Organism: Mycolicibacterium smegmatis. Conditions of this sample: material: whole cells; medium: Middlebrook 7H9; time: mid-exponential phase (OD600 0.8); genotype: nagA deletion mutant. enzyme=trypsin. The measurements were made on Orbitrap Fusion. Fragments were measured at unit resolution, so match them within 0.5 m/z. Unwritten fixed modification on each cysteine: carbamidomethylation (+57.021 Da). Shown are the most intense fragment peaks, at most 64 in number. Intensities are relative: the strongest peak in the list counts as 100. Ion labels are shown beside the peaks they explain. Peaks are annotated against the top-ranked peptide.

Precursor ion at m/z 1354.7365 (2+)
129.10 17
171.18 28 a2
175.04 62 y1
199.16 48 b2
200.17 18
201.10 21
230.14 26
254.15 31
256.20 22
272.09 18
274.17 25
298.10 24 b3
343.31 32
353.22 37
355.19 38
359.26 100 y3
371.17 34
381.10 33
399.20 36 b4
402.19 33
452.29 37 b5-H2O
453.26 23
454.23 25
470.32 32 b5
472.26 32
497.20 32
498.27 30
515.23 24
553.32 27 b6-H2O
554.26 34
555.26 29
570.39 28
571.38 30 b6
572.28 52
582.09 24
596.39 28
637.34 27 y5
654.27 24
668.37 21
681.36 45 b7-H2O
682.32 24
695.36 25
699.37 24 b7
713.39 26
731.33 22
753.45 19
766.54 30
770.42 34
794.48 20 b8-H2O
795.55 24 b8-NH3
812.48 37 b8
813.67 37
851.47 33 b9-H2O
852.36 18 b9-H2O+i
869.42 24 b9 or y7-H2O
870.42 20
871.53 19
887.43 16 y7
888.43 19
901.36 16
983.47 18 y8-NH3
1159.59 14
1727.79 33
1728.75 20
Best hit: VVVTATQLGIPVPGFASALSYYDALR
Conf.: probable
Modifications: none
Elemental formula: C126H198N30O36
Calculated monoisotopic mass: 2707.4585 Da
Cleavages seen: 11 of 25
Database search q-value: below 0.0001
Residues whose order the peaks leave open: G9-L19, S20-Y21, Y22-D23, A24-L25